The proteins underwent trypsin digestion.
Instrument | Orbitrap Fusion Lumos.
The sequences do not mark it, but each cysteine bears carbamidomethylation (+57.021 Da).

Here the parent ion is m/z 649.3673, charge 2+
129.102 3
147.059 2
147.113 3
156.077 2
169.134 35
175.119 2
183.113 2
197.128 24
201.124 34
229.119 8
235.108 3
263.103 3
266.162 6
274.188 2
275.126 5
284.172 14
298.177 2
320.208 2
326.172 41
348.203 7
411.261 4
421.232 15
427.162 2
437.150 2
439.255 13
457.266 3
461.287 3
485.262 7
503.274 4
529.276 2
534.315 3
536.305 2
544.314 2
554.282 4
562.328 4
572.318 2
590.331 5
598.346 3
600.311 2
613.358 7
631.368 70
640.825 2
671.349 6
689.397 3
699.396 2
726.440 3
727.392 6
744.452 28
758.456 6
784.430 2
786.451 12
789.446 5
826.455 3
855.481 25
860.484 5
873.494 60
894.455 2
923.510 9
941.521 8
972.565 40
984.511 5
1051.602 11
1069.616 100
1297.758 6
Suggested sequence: DLPVELPLHHK (confident)
PTMs: none | Molecular formula: C60H96N16O16 | Calculated monoisotopic mass: 1296.7190 Da | Mass error: +0.8 ppm | Bonds covered: 9 of 10 | Precursor neutral mass: 1296.720 Da
Ions assigned: y9+ (1069.616); y5+ (631.368); y7+ (873.494); b3+ (326.172); y8+ (972.565); internal PV-CO (169.134); a2+ (201.124); y6+ (744.452); y7-H2O+ (855.481); internal PV (197.128); y3+ (421.232); y2+ (284.172); internal LPVE (439.255); y9-H2O+ (1051.602); b2+ (229.119); internal PLH (348.203); internal PLHH (485.262); y2-H2O+ (266.162); internal HH (275.126); b5+ (554.282); y1+ (147.113); y4+ (534.315); y1-H2O+ (129.102); internal LPLH (461.287); a3+ (298.177); internal PVELP (536.305)